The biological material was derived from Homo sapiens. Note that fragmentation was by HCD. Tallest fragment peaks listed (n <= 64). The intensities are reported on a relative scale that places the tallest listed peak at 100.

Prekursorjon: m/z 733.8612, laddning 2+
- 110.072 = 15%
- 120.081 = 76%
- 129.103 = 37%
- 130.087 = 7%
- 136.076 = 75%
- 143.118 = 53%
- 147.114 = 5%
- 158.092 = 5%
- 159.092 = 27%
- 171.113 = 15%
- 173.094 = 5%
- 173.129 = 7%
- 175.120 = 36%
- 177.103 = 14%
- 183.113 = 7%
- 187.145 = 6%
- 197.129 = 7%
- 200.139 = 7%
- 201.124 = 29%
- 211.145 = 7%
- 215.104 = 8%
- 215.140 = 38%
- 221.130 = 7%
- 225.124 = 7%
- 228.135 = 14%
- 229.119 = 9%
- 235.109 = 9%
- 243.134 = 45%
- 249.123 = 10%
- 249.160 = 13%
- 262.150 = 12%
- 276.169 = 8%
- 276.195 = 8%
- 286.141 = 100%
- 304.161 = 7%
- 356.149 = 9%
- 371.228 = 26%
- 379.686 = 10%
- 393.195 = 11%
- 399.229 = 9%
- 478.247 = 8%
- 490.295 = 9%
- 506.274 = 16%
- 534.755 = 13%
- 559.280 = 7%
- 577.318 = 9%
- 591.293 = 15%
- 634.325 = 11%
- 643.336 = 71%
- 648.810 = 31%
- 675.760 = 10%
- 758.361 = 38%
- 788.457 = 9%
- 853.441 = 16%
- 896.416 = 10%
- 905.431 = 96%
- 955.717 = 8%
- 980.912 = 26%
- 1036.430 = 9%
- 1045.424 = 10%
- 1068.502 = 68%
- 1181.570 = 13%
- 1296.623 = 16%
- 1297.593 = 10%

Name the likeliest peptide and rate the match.
AVDLYFDHLMSR 99%

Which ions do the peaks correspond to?
- y1, 175.120
- y2, 262.150
- y3, 393.195
- y4, 506.274
- y5, 643.336
- y6, 758.361
- y6²⁺, 379.686
- y7, 905.431
- y8, 1068.502
- y8²⁺, 534.755
- y9, 1181.570
- y9²⁺, 591.293
- y10, 1296.623
- y10²⁺, 648.810
- b2, 171.113
- b3, 286.141
- b4, 399.229
- y1-NH3, 158.092
- a2, 143.118
- a4, 371.228
- int(DL-CO), 201.124
- int(VD), 215.104
- int(DL), 229.119
- immonium H, 110.072
- immonium F, 120.081
- immonium Y, 136.076